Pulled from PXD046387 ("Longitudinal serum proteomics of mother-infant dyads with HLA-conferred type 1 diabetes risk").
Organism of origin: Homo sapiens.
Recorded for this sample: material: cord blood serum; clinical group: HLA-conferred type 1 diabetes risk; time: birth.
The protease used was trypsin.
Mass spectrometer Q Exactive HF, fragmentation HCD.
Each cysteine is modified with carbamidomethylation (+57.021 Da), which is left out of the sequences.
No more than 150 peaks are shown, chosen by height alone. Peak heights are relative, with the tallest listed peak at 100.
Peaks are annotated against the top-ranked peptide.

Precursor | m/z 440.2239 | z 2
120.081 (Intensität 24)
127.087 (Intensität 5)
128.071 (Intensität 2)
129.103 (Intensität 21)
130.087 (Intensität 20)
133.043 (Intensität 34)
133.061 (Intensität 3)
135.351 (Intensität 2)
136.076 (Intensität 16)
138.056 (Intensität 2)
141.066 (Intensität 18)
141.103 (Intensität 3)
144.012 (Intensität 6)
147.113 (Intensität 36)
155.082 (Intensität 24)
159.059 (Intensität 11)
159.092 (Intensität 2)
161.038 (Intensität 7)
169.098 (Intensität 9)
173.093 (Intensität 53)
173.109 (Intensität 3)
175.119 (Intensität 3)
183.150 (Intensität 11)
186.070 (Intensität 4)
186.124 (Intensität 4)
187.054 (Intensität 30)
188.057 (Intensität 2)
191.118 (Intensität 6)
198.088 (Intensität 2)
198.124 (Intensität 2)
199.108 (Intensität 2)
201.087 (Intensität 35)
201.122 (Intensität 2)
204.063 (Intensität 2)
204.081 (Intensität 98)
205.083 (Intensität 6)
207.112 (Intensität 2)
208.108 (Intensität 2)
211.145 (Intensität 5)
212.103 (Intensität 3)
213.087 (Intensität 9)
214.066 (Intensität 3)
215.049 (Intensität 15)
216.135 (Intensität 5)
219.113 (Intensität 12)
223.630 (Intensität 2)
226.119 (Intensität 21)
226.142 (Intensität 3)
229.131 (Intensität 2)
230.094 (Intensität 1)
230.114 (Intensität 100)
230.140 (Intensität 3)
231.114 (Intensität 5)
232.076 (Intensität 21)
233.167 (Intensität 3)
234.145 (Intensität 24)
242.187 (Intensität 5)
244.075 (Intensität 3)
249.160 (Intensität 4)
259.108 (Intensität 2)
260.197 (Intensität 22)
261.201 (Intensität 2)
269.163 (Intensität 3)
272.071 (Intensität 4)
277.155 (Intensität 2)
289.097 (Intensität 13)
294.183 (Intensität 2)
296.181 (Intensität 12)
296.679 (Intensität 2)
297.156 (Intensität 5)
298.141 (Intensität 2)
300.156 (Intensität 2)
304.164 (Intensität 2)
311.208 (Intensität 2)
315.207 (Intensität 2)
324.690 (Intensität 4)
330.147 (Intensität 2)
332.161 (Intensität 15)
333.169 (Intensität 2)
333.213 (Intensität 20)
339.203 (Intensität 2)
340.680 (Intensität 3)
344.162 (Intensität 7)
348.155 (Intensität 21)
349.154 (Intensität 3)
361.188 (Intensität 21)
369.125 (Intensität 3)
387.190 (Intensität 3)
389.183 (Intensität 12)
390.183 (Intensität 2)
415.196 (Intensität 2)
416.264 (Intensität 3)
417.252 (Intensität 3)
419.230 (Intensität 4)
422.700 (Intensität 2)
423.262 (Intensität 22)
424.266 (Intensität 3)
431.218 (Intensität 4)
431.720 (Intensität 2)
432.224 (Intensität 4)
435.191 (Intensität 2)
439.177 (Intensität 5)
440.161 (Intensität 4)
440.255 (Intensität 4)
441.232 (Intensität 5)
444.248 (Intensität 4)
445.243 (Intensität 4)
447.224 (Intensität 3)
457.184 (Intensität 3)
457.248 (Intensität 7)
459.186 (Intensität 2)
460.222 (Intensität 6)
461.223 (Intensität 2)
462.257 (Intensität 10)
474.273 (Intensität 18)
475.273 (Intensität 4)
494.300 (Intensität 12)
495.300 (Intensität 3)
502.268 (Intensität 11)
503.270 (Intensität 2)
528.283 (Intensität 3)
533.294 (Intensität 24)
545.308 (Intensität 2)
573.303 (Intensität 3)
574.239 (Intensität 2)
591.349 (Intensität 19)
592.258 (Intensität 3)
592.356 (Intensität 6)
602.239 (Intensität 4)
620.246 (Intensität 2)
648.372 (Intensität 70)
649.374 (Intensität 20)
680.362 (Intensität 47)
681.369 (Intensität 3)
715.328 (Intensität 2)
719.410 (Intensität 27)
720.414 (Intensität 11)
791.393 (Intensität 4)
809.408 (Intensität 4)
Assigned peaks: a2 204.081, y6 648.372, y1 147.113, a1 133.043, y7 719.410, y3 423.262, y2 260.197, internal AGP 226.119, y1-H2O 129.103, b2 232.076, y6 13C 649.374, y1-NH3 130.087, y5 591.349, immonium Y 136.076, internal PAY 332.161, b3 289.097, y4 494.300, y5^2+ 296.181, internal GPAY 389.183, y7 13C 720.414, a2 13C 205.083, y5 13C 592.356, internal AGPA 297.156, y2-H2O 242.187, b6-H2O 602.239, parent-H2O^2+ 431.218, internal PAYL 445.243, y6^2+ 324.690, y4 13C 495.300, a6 592.258, y3 13C 424.266, b5 457.184, b2-H2O 214.066, parent-H2O^2+ 13C 431.720, y2 13C 261.201, internal GPAY 13C 390.183, b6 620.246, b7-H2O 715.328
Proposed peptides:
1. CAGPAYLK | 99%
Mods: only the fixed ones
Monoisotopic mass: 878.4320 Da
Intensity explained: 43%
From protein: Carboxypeptidase N subunit 2 (CPN2, P22792)
Position in protein: 424-431
Protein's organism: Homo sapiens
Specificity: one end was not made by the enzyme
Stretches of unproven order: none